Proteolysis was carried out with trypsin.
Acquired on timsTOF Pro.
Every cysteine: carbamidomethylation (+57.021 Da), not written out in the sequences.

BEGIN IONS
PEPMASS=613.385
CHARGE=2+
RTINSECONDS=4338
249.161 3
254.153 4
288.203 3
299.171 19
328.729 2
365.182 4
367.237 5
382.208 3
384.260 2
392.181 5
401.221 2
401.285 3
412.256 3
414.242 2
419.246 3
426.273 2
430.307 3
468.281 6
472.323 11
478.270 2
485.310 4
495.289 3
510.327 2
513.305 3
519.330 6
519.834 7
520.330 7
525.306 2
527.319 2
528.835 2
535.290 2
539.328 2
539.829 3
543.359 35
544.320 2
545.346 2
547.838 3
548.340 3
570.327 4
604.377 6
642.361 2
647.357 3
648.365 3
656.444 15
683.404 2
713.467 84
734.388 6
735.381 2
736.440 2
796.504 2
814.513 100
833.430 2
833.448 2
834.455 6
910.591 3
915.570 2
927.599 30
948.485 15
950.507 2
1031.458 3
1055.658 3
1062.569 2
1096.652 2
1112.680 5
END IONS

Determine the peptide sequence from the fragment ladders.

The neutral mass calculated from the precursor m/z 613.385 and charge 2+ is 1224.755 Da.

y ladder (C-terminus first), start = water + proton (19.018):
y2 288.203: +269.185 = a mass that would fit L/I + R
y3 401.285: +113.082 = L/I
y4 472.323: +71.038 = A
y5 543.359: +71.036 = A
y6 656.444: +113.085 = L/I
y7 713.467: +57.023 = G
y8 814.513: +101.046 = T
y9 927.599: +113.086 = L/I
y10 1055.658: +128.059 = Q
y11 1112.680: +57.022 = G
Remaining mass between the last y ion and MH+: 113.08 = L/I

We read the b series from the N-terminus, starting from a proton (1.007):
b(n) 299.171: +298.164 = a gap (residues unknown)
b(n) 412.256: +113.085 = L/I
b(n) 513.305: +101.049 = T
b(n) 570.327: +57.022 = G
b(n) 683.404: +113.077 = L/I

These steps get as far as LGQLTGLAAL[269.185], leaving the gaps open. Read L as L or I.

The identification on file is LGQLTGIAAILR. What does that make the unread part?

- LR: calculated 269.185, observed 269.185
The whole peptide comes to 1224.755 Da, against 1224.755 measured.

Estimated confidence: almost certain, 99%
Peak labels: 814.513 = y8+ | 713.467 = y7+ | 543.359 = y5+ | 927.599 = y9+ | 299.171 = b3+ | 656.444 = y6+ | 472.323 = y4+ | 519.834 = y10-H2O++ iso1 | 604.377 = precursor-H2O++ | 519.330 = y10-H2O++ | 1112.680 = y11+ | 570.327 = b6+ | 485.310 = a5+ | 548.340 = y11-H2O++ iso1 | 1055.658 = y10+ | 401.285 = y3+ | 495.289 = b5-H2O+ | 288.203 = y2+ | 513.305 = b5+ | 412.256 = b4+ | 547.838 = y11-H2O++ | 683.404 = b7+ | 796.504 = y8-H2O+ | 328.729 = y6++ | 384.260 = y3-NH3+ | 736.440 = b8-H2O+